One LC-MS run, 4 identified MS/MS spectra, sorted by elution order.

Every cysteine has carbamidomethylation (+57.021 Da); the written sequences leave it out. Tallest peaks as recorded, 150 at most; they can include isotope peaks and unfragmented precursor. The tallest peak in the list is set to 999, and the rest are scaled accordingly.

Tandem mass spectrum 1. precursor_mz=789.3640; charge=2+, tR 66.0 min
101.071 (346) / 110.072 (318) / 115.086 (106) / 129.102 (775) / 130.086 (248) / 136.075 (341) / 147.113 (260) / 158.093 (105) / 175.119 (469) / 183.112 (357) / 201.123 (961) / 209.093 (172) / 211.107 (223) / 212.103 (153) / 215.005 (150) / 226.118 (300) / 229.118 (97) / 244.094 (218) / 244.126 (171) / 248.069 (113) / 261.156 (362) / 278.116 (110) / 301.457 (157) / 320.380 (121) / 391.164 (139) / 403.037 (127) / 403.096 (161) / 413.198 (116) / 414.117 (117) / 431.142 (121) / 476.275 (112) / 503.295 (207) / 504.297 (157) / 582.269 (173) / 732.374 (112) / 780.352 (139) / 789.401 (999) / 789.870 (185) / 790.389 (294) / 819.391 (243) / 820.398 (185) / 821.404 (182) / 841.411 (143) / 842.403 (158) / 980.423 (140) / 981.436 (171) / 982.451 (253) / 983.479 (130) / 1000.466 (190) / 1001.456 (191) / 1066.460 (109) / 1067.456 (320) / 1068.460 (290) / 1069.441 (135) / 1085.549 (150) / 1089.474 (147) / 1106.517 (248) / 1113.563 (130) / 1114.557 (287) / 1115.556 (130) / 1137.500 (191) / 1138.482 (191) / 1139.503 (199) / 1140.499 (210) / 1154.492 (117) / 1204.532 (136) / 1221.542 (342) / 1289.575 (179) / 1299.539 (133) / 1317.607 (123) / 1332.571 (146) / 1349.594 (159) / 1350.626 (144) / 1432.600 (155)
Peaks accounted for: 147.113 = y1; 261.156 = y2; 1106.517 = y8; 1221.542 = y9; 1349.594 = y10; 229.118 = b2; 1154.492 = b9; 129.102 = y1-H2O; 130.086 = y1-NH3; 244.126 = y2-NH3; 1089.474 = y8-NH3; 1204.532 = y9-NH3; 1332.571 = y10-NH3; 211.107 = b2-H2O; 1137.500 = b9-NH3; 1299.539 = b10-H2O; 201.123 = a2; 780.352 = precursor-H2O(2+); 101.071 = Imm-Q; 136.075 = Imm-Y
Call: EVQDFYRDTYNK, probability 0.99
Share of listed intensity explained: 34%
Backbone bonds with an ion: 6 of 11

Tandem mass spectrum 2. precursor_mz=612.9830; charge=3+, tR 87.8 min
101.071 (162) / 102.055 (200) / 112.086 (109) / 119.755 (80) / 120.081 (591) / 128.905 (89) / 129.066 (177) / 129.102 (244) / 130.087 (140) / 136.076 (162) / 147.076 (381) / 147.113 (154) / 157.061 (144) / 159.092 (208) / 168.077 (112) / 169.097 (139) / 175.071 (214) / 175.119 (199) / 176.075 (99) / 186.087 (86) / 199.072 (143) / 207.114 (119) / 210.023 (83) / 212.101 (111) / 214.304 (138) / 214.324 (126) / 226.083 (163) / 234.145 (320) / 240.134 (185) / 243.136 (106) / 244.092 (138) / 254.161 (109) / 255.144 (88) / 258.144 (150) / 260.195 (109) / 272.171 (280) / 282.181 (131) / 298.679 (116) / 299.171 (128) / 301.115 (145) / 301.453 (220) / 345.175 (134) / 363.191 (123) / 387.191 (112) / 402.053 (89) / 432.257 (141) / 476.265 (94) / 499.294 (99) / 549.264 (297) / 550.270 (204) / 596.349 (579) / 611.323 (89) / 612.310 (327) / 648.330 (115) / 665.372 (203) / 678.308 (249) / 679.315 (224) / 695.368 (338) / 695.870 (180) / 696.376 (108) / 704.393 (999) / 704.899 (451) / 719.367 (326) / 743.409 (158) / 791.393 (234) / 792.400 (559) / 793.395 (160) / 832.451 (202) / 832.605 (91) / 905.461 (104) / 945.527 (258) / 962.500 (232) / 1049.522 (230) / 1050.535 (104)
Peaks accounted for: 175.119 = y1; 272.171 = y2; 499.294 = y4; 596.349 = y5; 298.679 = y5(2+); 743.409 = y6; 704.393 = y12(2+); 244.092 = b2; 254.161 = y2-H2O; 255.144 = y2-NH3; 226.083 = b2-H2O; 102.055 = a1; 301.115 = int. NAD; 665.372 = int. PRPSVQ; 101.071 = Imm-Q; 112.086 = Imm-R-NH3; 120.081 = Imm-F; 704.899 = y12(2+)+i
Call: ENADPRPSVQFPNLPR, probability 0.90
Share of listed intensity explained: 33%
Backbone bonds with an ion: 7 of 15

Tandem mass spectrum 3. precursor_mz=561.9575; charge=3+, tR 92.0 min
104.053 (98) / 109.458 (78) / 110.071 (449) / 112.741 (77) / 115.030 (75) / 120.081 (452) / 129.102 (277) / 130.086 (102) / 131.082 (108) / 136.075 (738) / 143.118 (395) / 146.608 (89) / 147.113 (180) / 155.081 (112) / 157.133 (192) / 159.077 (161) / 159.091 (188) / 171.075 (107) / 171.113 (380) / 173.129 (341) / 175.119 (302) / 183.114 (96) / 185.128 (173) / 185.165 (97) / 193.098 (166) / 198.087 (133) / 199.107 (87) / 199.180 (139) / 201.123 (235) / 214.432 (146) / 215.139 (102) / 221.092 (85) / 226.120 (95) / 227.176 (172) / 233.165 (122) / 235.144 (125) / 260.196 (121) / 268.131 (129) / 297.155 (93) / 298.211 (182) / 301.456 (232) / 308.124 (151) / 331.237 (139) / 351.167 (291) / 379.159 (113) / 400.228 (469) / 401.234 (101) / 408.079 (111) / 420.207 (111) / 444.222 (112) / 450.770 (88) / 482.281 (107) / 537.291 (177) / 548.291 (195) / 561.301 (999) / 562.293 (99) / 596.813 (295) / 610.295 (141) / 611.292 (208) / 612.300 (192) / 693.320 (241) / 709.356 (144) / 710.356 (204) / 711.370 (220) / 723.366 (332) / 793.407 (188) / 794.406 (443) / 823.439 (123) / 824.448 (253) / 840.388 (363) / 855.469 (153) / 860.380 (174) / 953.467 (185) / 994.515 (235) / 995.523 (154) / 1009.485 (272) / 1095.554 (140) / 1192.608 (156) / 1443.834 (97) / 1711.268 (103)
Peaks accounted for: 175.119 = y1; 400.228 = y3; 537.291 = y4; 723.366 = y5; 794.406 = y6; 994.515 = y8; 1095.554 = y9; 548.291 = y9(2+); 1192.608 = y10; 596.813 = y10(2+); 159.077 = b2; 379.159 = b4; 198.087 = b3-H2O; 131.082 = a2; 351.167 = a4; 308.124 = int. SGY; 110.071 = Imm-H; 136.075 = Imm-Y; 159.091 = Imm-W; 401.234 = y3+i; 995.523 = y8+i
Call: ASGYLPTSLAWHPQR, probability 0.99
Share of listed intensity explained: 34%
Backbone bonds with an ion: 10 of 14

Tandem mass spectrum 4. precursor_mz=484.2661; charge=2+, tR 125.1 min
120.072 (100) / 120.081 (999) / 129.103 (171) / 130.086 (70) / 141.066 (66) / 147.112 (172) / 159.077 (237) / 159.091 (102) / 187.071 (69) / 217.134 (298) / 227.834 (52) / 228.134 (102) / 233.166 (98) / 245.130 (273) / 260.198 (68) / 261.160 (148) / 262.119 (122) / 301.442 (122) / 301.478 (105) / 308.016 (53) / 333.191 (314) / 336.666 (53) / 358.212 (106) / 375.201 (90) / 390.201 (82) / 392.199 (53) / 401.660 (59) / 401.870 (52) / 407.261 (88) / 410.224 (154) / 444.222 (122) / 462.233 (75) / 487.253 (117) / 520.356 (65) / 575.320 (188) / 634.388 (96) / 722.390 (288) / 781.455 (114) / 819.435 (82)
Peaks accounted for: 147.112 = y1; 260.198 = y2; 407.261 = y3; 520.356 = y4; 634.388 = y5; 781.455 = y6; 187.071 = b2; 129.103 = y1-H2O; 130.086 = y1-NH3; 159.077 = a2; 375.201 = int. FNI; 120.081 = Imm-F
Call: DAFNIFLK, probability 0.99
Share of listed intensity explained: 40%
Backbone bonds with an ion: 6 of 7

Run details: The sample was prepared from Sus scrofa domesticus. Digestion enzyme: trypsin. For these measurements the instrument was Q Exactive HF and fragmentation was done by HCD.